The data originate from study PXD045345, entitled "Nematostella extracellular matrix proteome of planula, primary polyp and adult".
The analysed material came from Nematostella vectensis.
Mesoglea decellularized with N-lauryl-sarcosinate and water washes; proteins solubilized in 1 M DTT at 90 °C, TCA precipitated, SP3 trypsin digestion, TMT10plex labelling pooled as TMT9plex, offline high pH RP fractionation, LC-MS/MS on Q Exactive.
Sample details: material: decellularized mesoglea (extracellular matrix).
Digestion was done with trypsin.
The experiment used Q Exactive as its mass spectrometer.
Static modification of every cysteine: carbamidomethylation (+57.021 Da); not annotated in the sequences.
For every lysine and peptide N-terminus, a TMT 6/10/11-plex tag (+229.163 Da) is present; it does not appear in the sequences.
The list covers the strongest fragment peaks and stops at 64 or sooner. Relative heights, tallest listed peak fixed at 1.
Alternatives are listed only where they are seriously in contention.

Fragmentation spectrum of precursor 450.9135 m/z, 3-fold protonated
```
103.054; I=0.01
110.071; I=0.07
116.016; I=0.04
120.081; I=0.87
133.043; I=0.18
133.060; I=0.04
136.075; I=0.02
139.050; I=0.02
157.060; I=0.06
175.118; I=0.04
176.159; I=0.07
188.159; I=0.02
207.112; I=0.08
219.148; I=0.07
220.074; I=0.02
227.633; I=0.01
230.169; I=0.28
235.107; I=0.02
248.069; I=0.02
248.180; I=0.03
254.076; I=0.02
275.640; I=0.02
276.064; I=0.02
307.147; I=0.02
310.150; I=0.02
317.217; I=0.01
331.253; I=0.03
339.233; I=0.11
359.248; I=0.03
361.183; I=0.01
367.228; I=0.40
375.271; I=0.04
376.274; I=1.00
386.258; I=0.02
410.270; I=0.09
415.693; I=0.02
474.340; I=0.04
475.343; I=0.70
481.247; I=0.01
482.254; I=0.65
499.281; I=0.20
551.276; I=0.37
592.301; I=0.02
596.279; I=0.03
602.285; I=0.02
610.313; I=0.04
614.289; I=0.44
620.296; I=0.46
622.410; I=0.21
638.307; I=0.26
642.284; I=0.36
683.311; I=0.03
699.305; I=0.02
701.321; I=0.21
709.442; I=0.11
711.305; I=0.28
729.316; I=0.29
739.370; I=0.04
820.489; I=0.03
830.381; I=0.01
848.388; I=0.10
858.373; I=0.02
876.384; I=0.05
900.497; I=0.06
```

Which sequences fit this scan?
HDCSFVK
Probability: 99%

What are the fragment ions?
110.071 (Imm-H), 120.081 (Imm-F), 133.043 (Imm-C(cam)), 207.112 (SF-CO internal), 220.074 (CS-CO internal), 230.169 (cleaved tag), 235.107 (SF internal), 248.069 (CS internal), 276.064 (DC internal), 339.233 (a1), 359.248 (y1-NH3), 367.228 (b1), 376.274 (y1), 475.343 (y2), 482.254 (b2), 614.289 (a3), 622.410 (y3), 642.284 (b3), 701.321 (a4), 709.442 (y4), 711.305 (b4-H2O), 729.316 (b4), 848.388 (a5), 858.373 (b5-H2O), 876.384 (b5)

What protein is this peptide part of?
Radial spoke head protein 9 homolog (NEMVEDRAFT_v1g149996, A7T8C0), residues 57 to 63.

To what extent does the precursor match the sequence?
The mass error is +1.4 ppm, as the calculated m/z is 450.9129.